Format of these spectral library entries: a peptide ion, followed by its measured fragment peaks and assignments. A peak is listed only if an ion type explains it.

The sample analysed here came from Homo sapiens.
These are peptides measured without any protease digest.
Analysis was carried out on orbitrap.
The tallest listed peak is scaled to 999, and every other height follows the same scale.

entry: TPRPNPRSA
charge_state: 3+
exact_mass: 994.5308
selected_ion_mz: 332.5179
masses: [74.061,215.623,254.161,321.172,413.215,430.241,465.254,641.337,797.438,877.465,894.489]
heights: [207,13,78,15,10,82,36,118,64,74,999]
annotation: ["a1+","y4++","PR internal","y6++","y4-NH3+","y4+","PRPN internal","y6+","y7+","y8-NH3+","y8+"]
Match probability: 0.99

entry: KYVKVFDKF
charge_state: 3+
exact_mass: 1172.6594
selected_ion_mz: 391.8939
masses: [84.081,101.108,120.081,136.075,166.086,275.139,277.156,294.181,301.189,362.172,373.226,374.210,386.218,409.207,502.304,519.330,523.290,538.268,556.277,655.341,783.438,880.490,882.506,1173.670]
heights: [999,19,481,282,98,83,22,96,24,11,18,51,40,86,23,21,44,22,119,55,87,10,21,197]
annotation: ["imm K-NH3","a1+","imm F","imm Y","y1+","b2-NH3+","y2-NH3+","y2+","b5-NH3++","VFD internal","b3-H2O+","b3-NH3+","parent-NH3+++","y3+","b4-NH3+","b4+","y8++","y4-H2O+","y4+","y5+","y6+","b7+","y7+","parent+"]
Match probability: 0.99

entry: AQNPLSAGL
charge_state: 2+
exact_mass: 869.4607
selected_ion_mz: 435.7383
masses: [84.045,86.097,87.056,101.071,132.102,171.113,189.123,200.103,260.160,280.166,297.119,298.177,314.146,325.185,329.181,347.192,411.200,557.329,593.301,611.314]
heights: [54,999,34,41,490,54,622,199,44,41,41,51,129,75,30,48,42,44,63,38]
annotation: ["imm Q-NH3","imm L/I","imm N","imm Q","y1+","y2-H2O+","y2+","b2+","y3+","PLS-H2O internal","b3-NH3+","PLS internal","b3+","NPL internal","y4-H2O+","y4+","b4+","y6+","b6-H2O+","b6+"]
Match probability: 0.99

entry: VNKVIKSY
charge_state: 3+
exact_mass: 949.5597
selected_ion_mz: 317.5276
masses: [72.081,84.081,86.097,87.056,136.076,182.081,214.119,216.135,242.186,243.145,251.102,269.113,314.217,324.202,325.186,329.220,341.256,342.214,380.183,397.208,413.287,428.285,441.281,455.296,492.285,510.294,609.359,720.428,737.464,834.470,851.497,950.565]
heights: [999,172,64,23,187,104,13,12,86,58,20,74,37,27,41,15,24,88,13,164,47,42,15,34,12,91,82,33,79,96,87,97]
annotation: ["imm V","imm K-NH3","imm L/I","imm N","imm Y","y1+","b2+","KS internal","IK internal","NK internal","y2-H2O+","y2+","a3+","b3-H2O+","b3-NH3+","IKS internal","KVI internal","b3+","y3-NH3+","y3+","a4+","VIKS internal","b4+","NKVI internal","y4-H2O+","y4+","y5+","y6-NH3+","y6+","y7-NH3+","y7+","parent+"]
Match probability: 0.99

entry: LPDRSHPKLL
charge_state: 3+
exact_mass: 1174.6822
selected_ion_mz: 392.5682
masses: [84.081,86.097,110.071,132.102,226.155,235.671,245.186,339.239,354.873,369.189,373.280,456.219,470.332,483.279,496.226,513.793,531.805,593.278,706.361,913.497,931.509,1044.585,1175.690]
heights: [135,999,73,72,384,18,48,76,125,28,17,23,163,46,34,38,301,631,70,458,486,85,201]
annotation: ["imm K-NH3","imm L/I","imm H","y1+","PK internal","y4++","y2+","PKL internal","y9+++","PDR internal","y3+","PDRS internal","y4+","y8++","DRSH internal","b9-H2O++","y9++","PDRSH internal","b6+","b8-H2O+","b8+","b9+","parent+"]
Match probability: 0.99

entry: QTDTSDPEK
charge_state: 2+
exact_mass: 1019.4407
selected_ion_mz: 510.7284
masses: [74.061,84.045,84.081,88.040,101.071,102.055,129.102,130.086,147.113,171.076,189.087,199.108,202.118,212.103,213.087,217.081,227.102,230.114,258.145,276.155,304.113,327.131,355.199,373.207,387.167,419.141,429.160,488.235,575.267,630.235,676.316,791.339,856.330,892.387]
heights: [96,122,708,88,116,24,769,111,253,68,96,61,41,59,96,80,199,32,50,82,24,51,28,999,21,16,113,97,284,463,184,288,25,33]
annotation: ["imm T","imm E-H2O","imm K-NH3","imm D","a1+","imm E","y1-H2O+","y1-NH3+","y1+","TS-H2O internal","TS internal","PE-CO internal","a2+","b2-H2O+","b2-NH3+","TD internal","PE internal","b2+","y2-H2O+","y2+","DTS internal","b3-H2O+","y3-H2O+","y3+","y7-H2O++","DTSD internal","b4-NH3+","y4+","y5+","b6-H2O+","y6+","y7+","b8-H2O+","y8+"]
Match probability: 0.99